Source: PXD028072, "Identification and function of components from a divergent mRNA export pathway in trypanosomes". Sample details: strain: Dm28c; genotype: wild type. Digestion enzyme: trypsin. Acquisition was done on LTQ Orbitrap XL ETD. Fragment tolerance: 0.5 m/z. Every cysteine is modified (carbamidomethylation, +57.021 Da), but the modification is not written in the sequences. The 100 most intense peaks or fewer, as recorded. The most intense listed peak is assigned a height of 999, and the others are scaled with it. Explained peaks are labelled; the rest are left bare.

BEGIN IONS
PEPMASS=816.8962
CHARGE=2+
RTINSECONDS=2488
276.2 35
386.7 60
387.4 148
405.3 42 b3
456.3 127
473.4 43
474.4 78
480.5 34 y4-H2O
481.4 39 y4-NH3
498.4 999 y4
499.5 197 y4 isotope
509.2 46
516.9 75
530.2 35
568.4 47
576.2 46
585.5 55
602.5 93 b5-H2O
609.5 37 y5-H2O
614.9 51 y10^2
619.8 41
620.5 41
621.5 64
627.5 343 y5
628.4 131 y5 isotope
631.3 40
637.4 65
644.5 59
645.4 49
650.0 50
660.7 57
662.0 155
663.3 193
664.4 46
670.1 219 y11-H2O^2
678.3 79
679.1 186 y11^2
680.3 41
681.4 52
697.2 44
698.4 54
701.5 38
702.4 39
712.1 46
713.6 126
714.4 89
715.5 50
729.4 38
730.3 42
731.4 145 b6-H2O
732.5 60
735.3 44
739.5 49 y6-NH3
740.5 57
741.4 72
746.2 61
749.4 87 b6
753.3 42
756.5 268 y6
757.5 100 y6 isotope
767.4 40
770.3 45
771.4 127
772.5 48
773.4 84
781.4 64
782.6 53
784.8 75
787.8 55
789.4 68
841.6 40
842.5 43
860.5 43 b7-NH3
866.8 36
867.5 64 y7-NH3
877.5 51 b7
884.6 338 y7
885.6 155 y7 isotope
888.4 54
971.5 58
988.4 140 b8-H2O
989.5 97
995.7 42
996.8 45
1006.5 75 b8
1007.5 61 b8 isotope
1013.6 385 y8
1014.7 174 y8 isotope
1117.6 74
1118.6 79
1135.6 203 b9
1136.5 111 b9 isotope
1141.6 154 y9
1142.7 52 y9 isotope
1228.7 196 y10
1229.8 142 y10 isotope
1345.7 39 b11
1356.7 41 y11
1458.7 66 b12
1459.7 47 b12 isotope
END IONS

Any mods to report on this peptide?
No.

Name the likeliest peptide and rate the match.
1. EFQSQEQEEPLLR 99%

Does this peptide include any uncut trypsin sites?
No, none.